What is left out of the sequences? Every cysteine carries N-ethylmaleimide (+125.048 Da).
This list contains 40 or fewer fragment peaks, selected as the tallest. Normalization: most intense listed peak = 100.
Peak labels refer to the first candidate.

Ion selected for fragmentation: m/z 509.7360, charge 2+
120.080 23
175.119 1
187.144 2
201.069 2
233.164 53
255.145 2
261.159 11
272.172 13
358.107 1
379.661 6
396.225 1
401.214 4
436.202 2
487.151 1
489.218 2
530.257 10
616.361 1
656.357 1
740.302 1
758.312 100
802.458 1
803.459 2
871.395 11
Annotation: y1 175.119, y2 272.172, y3 401.214, y4 530.257, y5 758.312, y5^2 379.661, y6 871.395, y6^2 436.202, b2 261.159, b3 489.218, y2-NH3 255.145, y5-H2O 740.302, a2 233.164, internal-CE 358.107, internal-CEE 487.151, Imm-F 120.080
Best candidate: FICEEPR
Conf.: almost certain
Other possibilities: nothing close
Modified residues: only the fixed ones
Mass error: -1.5 ppm
Bond coverage: 6 of 6
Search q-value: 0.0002

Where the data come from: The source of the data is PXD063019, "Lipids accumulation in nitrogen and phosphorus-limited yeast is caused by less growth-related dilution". Species in the dataset: Yarrowia lipolytica and Rhodotorula toruloides. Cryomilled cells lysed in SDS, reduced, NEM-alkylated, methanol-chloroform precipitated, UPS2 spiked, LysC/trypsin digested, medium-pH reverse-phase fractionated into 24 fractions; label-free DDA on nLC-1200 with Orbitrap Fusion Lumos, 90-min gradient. Sample conditions: strain: IFO0880; material: cells; method: label-free data-dependent acquisition, Orbitrap Fusion Lumos. The peptides result from digestion with trypsin. Fragmentation mode: HCD.